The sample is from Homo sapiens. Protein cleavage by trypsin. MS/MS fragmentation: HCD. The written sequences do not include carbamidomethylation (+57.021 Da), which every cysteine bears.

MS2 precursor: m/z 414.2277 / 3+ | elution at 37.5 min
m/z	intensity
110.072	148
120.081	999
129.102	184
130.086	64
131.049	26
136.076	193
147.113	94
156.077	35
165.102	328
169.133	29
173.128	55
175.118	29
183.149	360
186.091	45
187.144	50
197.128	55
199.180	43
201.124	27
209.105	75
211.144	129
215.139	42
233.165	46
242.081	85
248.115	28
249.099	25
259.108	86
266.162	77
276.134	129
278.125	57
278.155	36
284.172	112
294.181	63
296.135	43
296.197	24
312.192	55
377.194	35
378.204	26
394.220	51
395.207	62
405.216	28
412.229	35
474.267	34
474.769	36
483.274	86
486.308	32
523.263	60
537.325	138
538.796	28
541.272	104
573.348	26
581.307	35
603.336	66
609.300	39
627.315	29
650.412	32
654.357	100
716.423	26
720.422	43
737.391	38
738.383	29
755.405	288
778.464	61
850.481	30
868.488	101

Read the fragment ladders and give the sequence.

Converting the precursor at m/z 414.2277 (3+) to neutral mass gives 1239.661 Da.

y ions: C-terminus first, starting mass water plus a proton (19.018):
y1 147.113: +128.095 = K
y2 284.172: +137.059 = H
y3 412.229: +128.057 = Q
y4 541.272: +129.043 = E
y5 654.357: +113.085 = L/I
y6 755.405: +101.048 = T
y7 868.488: +113.083 = L/I
Step from the final y ion to the whole peptide (MH+): 372.18 = a gap that this step does not resolve

The steps fix {372.18}LTLEQHK, where a mass stands for residues that they leave open. I and L are not distinguished.

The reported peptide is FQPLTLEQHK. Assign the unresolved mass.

372.18: FQP, 372.180 by calculation
The whole peptide comes to 1239.661 Da, against 1239.661 measured.

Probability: 0.99
Explained peaks:
- 110.07: H immonium
- 120.08: F immonium
- 129.10: y1-H2O
- 130.09: y1-NH3
- 147.11: y1
- 183.15: PL-CO internal
- 187.14: LT-CO internal
- 197.13: LT-H2O internal
- 211.14: PL internal
- 215.14: LT internal
- 259.11: b2-NH3
- 266.16: y2-H2O
- 276.13: b2
- 284.17: y2
- 294.18: PLT-H2O internal
- 312.19: PLT internal
- 378.20: y6^2
- 394.22: y3-H2O
- 395.21: y3-NH3
- 412.23: y3
- 474.27: y8-H2O^2
- 474.77: y8-H2O^2+i
- 483.27: y8^2
- 523.26: y4-H2O
- 541.27: y4
- 654.36: y5
- 737.39: y6-H2O
- 738.38: y6-NH3
- 755.41: y6
- 850.48: y7-H2O
- 868.49: y7